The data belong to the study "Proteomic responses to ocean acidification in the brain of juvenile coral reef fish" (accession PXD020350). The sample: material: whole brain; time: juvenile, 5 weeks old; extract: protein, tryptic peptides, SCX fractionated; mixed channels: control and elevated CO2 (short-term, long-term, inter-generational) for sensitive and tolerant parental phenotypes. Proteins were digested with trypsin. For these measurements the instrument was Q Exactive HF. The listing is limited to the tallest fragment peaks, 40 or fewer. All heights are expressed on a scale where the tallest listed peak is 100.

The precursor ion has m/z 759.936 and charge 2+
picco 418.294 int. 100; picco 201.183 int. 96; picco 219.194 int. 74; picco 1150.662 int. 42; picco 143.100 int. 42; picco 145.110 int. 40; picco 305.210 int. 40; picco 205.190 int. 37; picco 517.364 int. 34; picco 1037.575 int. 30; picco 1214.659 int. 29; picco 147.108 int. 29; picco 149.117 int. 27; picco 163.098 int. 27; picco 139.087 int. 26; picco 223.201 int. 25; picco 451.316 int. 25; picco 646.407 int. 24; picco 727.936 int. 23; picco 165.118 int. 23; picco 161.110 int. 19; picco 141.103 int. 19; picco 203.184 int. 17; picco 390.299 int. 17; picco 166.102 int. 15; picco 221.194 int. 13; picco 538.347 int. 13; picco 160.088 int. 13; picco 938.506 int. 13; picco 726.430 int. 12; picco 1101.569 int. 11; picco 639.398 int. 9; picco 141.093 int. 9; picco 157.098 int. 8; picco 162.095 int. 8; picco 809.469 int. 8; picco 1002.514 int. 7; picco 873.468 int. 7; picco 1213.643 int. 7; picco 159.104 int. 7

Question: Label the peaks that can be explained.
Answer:
y1+ +K[iTRAQ8plex] 451.316
y2+ +S 538.347
y3+ +T 639.398
y4+ +S 726.430
y5+ +M[Oxidation] 873.468
y6+ +E 1002.514
y7+ +V 1101.569
b1+ +[iTRAQ8plex]-I 418.294
b2+ +V 517.364
b3+ +E 646.407
y5-CH4SO+ 809.469
y6-CH4SO+ 938.506
y7-CH4SO+ 1037.575
a1+ 390.299
parent-CH4SO++ 727.936
tag ion 305.210

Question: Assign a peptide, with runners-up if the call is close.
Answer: [iTRAQ8plex]-IVEM[Oxidation]STSK[iTRAQ8plex]
Confidence in the match: 99%

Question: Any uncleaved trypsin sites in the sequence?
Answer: The peptide contains none.

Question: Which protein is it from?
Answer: Eukaryotic translation initiation factor 5A like 1 (A0A3Q1EZQ8), residues 41 to 48 (not unique: other genes encoding it, 2).

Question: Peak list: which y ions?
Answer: y1, y2, y3, y4, y5, y6 and y7.